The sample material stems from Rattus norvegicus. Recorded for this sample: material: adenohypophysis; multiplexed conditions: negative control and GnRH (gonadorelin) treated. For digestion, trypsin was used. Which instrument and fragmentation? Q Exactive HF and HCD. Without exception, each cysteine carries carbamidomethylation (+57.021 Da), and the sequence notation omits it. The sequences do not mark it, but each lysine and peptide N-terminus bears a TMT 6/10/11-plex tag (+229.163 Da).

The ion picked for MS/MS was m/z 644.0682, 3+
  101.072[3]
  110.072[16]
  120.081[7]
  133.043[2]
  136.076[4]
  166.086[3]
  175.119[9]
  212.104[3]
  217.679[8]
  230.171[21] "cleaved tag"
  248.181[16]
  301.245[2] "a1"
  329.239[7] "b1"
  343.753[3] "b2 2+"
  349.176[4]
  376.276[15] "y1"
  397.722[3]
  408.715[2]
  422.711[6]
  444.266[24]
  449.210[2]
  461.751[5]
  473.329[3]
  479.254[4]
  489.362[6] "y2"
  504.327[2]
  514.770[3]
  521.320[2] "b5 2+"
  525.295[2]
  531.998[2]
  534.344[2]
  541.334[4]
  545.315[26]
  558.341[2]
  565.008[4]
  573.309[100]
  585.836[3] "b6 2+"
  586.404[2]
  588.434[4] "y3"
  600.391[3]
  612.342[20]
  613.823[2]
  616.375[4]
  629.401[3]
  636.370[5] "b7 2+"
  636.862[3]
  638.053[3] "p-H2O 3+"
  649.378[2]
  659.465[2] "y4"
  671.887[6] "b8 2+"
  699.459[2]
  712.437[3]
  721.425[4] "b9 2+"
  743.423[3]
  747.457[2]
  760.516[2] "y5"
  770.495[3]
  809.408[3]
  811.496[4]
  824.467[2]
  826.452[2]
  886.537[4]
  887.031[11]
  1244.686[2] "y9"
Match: VKPEEETAVLK (0.99)
Mods: only the fixed ones
Molecular formula: C79[13C]12H155N16[15N]3O25
Monoisotopic mass: 1929.1755 Da
Error: +3.8 ppm
Backbone bonds with an ion: 8 of 10
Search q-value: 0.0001
Source protein: Anaphase-promoting complex subunit 1 (Anapc1, A6HQ36)
Organism: Rattus norvegicus
Neutral mass: 1929.183 Da